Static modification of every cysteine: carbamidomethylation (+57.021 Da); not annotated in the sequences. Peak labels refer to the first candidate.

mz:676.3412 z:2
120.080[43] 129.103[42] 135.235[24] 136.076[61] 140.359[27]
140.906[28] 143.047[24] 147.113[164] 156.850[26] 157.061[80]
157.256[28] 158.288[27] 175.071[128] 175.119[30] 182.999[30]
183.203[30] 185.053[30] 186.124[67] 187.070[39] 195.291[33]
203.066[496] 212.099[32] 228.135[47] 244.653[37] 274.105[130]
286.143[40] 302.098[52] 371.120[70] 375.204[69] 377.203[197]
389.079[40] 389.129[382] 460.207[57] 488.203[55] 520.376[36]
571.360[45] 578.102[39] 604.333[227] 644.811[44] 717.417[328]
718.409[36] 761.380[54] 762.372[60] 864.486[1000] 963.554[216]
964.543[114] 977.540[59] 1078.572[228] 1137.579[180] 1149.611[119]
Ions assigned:
y1 147.113
y3 377.203
y5 604.333
y6 717.417
y7 864.486
y8 963.554
y9 1078.572
y10 1149.611
b2 203.066
b3 274.105
b4 389.129
b5 488.203
y1-H2O 129.103
b2-H2O 185.053
b4-H2O 371.120
a2 175.071
a5 460.207
internal-DA 187.070
internal-LN 228.135
internal-ADV 286.143
internal-DAD 302.098
internal-FLN 375.204
immonium F 120.080
Peptide call: SDADVFLNITEK
Match confidence: 99%
Formula: C59H94N14O22; Precursor error: +0.8 ppm; Share of listed intensity explained: 76%; Bonds covered: 8 of 11; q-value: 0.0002; Protein match: Uncharacterized protein LOC113505490 (LOC113505490, A0A7E5WV35); Protein's organism: Trichoplusia ni; Residues the ladder does not order: S1-D2, N8-I9, T10-E11

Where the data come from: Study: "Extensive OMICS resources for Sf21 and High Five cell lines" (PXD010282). Organisms in this study: Spodoptera frugiperda and Trichoplusia ni. Conditions of this sample: strain: High Five; material: cells; extract: tryptic peptides, high pH reversed-phase prefractionated; method: MaxQuant Andromeda peak list, HCD FTMS. Protease: trypsin. The peak lists were processed by MaxQuant, which moves fragments of known charge to their 1+ m/z.